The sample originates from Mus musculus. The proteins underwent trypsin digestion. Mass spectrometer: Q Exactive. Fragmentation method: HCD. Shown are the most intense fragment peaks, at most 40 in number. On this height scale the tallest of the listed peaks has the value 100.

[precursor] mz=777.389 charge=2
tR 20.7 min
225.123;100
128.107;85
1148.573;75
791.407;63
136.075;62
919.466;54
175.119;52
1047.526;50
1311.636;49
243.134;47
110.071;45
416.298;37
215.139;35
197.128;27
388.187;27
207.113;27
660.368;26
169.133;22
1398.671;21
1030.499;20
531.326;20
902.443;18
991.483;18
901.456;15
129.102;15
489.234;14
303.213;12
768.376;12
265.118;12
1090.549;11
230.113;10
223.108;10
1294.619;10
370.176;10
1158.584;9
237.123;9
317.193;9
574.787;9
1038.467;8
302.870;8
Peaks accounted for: a1 = 128.107 | immonium Y = 136.075 | y1 = 175.119 | a2 = 215.139 | b2-18 = 225.123 | int. TQ = 230.113 | int. YT-28 = 237.123 | b2 = 243.134 | int. YT = 265.118 | y2 = 303.213 | b3-18 = 388.187 | y3 = 416.298 | b4-18 = 489.234 | y4 = 531.326 | y9^2+ = 574.787 | y5 = 660.368 | parent-18^2+ = 768.376 | y6 = 791.407 | y7-18 = 901.456 | y7-17 = 902.443 | y7 = 919.466 | y8-17 = 1030.499 | y8 = 1047.526 | y9 = 1148.573 | y10-17 = 1294.619 | y10 = 1311.636 | y11 = 1398.671
Best candidate: [+42.0106]-LSYTQQMEDLKR
Probability: 90%
Modifications: acetylation on the N-terminus
Formula: C66H108N18O23S
Matched intensity: 81%
Backbone bonds with an ion: 11 of 11
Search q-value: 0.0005
Protein: Myosin-6 (Myh6, Q02566)
Position in protein: 1308-1319
Organism: Mus musculus